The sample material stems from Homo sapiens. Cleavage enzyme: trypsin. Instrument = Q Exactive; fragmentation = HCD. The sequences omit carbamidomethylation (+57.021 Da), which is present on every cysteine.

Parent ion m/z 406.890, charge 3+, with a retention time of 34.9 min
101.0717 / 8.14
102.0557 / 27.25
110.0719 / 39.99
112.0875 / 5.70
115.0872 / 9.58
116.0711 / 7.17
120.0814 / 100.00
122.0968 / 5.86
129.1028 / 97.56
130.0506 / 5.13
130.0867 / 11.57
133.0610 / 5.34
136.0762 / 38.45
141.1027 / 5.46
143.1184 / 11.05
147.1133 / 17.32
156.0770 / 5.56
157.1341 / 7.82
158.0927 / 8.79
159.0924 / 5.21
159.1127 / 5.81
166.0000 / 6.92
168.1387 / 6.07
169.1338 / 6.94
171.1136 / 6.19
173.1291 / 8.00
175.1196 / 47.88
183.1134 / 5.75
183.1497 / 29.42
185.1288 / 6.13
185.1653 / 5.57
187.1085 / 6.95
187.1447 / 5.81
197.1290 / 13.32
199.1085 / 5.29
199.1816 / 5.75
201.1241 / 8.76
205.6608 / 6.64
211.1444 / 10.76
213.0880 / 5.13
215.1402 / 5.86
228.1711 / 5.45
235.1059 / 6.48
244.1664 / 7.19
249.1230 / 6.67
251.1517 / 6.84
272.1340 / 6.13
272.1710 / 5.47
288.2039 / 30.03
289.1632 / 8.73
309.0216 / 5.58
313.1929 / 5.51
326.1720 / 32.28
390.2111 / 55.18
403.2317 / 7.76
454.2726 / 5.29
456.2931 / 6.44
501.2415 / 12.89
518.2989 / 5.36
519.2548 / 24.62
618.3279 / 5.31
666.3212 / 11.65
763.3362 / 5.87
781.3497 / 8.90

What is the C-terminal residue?
Arginine, R.

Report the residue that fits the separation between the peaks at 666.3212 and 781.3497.
The gap comes to 115.0285. The residue that fits is aspartate (D), residue mass 115.0269.

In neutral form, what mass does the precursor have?
In daltons, 1217.648, from (m/z − 1.00728) × 3.

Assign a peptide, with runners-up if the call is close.
* VKPIDFETNR: 98%

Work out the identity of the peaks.
120.0814 immonium F; 390.2111 y3+; 175.1196 y1+; 326.1720 int(PID); 102.0557 immonium E; 519.2548 y4+; 501.2415 y4-H2O+; 666.3212 y5+; 211.1444 b2-NH3+; 781.3497 y6+; 158.0927 y1-NH3+; 289.1632 y2+; 272.1340 y2-NH3+; 763.3362 y6-H2O+; 112.0875 immonium R-NH3; 228.1711 b2+

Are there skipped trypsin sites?
None.